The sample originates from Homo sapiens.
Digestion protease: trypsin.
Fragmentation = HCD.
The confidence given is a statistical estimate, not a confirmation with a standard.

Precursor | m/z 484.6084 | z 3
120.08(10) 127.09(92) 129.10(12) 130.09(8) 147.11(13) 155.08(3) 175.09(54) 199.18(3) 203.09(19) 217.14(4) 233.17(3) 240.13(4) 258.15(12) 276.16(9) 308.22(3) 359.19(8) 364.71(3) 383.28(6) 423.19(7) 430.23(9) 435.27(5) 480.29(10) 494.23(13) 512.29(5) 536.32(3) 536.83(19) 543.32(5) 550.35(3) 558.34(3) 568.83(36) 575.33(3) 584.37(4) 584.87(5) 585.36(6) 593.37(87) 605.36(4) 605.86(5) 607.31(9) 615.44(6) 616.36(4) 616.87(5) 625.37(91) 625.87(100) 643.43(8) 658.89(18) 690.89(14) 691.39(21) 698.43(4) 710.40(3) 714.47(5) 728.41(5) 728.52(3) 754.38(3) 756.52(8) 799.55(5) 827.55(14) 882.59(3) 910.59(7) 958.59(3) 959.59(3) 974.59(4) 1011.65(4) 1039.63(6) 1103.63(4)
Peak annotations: y1+ +K = 147.11, y2+ +E = 276.16, y3+ +M(+15.99) = 423.19, y4+ +A = 494.23, y5+ +L = 607.31, y6+ +F = 754.38, y8++ +RL = 512.29, y9++ +L = 568.83, y10++ +L = 625.37, y11++ +M = 690.89, b2+ +AM = 203.09, b5+ +LLR = 585.36, b8+ +LFL = 958.59, y1-H2O+ = 129.10, y1-NH3+ = 130.09, y2-H2O+ = 258.15, y3-CH4SO+ = 359.19, y4-CH4SO+ = 430.23, y5-CH4SO+ = 543.32, y8-CH4SO++ = 480.29, y9-CH4SO++ = 536.83, y10-CH4SO++ = 593.37, y10-NH3++ = 616.87, y11-CH4SO++ = 658.89, a2+ = 175.09, internal LLR = 383.28, F immonium = 120.08, y10++ isotope = 625.87, y11++ isotope = 691.39
Ranked matches:
1. AMLLRLFLAM(+15.99)EK (99%)
Elemental formula: C66H114N16O16S2; Bond coverage: 11 of 11; Protein: Sphingosine kinase 1 (SPHK1, Q9NYA1); Position in protein: 297-308; Species: Homo sapiens; Measured neutral mass: 1450.803 Da